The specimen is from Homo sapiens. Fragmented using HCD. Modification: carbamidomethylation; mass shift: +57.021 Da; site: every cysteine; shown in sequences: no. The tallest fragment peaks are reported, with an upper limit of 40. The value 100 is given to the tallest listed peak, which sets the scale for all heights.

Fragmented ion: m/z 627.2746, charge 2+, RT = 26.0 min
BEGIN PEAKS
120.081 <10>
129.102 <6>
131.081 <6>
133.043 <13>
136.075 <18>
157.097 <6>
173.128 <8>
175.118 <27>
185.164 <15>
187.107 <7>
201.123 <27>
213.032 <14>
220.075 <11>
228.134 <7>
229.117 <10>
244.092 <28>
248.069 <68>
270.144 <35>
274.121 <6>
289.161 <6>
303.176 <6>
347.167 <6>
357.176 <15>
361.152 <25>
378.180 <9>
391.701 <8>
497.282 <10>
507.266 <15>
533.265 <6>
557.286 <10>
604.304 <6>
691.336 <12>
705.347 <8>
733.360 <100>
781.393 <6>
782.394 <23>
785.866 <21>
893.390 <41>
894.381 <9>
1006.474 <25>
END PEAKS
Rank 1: SCLCPEGFAGR (0.99)
Modified residues: only the fixed ones; Formula: C51H80N16O17S2; Precursor error: +1.4 ppm; Share of listed intensity explained: 50%; Bonds covered: 6 of 10; Measured neutral mass: 1252.535 Da
Peaks accounted for: imm F at 120.081, imm C(cam) at 133.043, y1 at 175.118, a2 at 220.075, b2 at 248.069, int CL at 274.121, y3 at 303.176, b3 at 361.152, y5 at 507.266, y7 at 733.360, y8 at 893.390, y9 at 1006.474